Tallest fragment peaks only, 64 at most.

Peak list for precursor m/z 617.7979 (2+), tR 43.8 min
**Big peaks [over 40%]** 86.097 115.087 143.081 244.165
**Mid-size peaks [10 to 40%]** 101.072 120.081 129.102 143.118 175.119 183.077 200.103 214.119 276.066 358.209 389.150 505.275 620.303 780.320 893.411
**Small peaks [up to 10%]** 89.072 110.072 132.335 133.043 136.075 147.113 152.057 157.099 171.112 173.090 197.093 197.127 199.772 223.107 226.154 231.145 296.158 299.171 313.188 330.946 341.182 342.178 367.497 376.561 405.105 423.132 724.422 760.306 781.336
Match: [Carbamyl]-VAQLC[Carbamidomethyl]DFNPK
Match probability: 99%
Monoisotopic mass: 1233.5812 Da
Error: +0.0 ppm
Cleavages seen: 8 of 9
Source protein: Clathrin light chain B (CLTB, P09497)
Residues: 195-204
Interpreted peaks:
- 147.113: y1
- 244.165: y2
- 358.209: y3
- 505.275: y4
- 620.303: y5
- 893.411: y7
- 143.081: b1
- 214.119: b2
- 342.178: b3
- 129.102: y1-H2O
- 226.154: y2-H2O
- 341.182: y3-NH3
- 115.087: a1
- 200.103: int. AQ
- 276.066: int. C[Carbamidomethyl]D
- 313.188: int. AQL
- 389.150: int. LC[Carbamidomethyl]D
- 423.132: int. C[Carbamidomethyl]DF
- 86.097: Imm-L/I
- 101.072: Imm-Q
- 120.081: Imm-F
- 133.043: Imm-C(cam)

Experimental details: The specimen is from Homo sapiens. Experimental condition: material: lung tissue; clinical group: adjacent non-tumor lung; method: label-free LC-MS/MS, Q Exactive, basic reversed-phase fractionation; fraction: bRPLC fraction 04. Proteolytic enzyme: trypsin. The fragments were produced by HCD.